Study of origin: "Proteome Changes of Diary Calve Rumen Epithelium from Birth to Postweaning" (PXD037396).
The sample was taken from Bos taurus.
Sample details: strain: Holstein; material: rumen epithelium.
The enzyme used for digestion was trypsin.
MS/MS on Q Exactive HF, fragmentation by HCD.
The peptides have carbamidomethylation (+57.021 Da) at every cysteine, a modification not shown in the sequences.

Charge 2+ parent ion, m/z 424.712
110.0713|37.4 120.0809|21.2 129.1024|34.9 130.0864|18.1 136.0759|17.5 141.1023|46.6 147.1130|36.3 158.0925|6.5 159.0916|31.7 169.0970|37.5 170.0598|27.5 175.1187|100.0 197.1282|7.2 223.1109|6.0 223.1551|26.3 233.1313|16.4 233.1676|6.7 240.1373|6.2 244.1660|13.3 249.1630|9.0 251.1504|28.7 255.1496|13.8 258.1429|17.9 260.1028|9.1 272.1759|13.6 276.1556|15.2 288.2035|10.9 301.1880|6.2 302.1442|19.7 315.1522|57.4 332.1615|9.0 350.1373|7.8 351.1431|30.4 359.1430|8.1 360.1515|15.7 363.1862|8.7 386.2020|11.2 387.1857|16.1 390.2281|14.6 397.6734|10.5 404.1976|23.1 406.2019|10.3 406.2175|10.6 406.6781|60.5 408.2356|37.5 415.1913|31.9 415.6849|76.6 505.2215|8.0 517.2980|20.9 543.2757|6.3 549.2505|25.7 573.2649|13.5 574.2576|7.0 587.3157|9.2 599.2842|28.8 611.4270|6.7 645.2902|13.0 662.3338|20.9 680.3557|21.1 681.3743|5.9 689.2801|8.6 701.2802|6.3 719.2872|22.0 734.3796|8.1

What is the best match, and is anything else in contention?
WLGESEK, very strong

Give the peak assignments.
y1 +K 147.11
y2 +E 276.16
y3 +S 363.19
y5 +GE 549.25
y6 +L 662.33
b5 573.26
y1-H2O 129.10
y1-NH3 130.09
y2-H2O 258.14
a2 272.18
imm. W 159.09

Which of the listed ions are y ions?
y1, y2, y3, y5 and y6.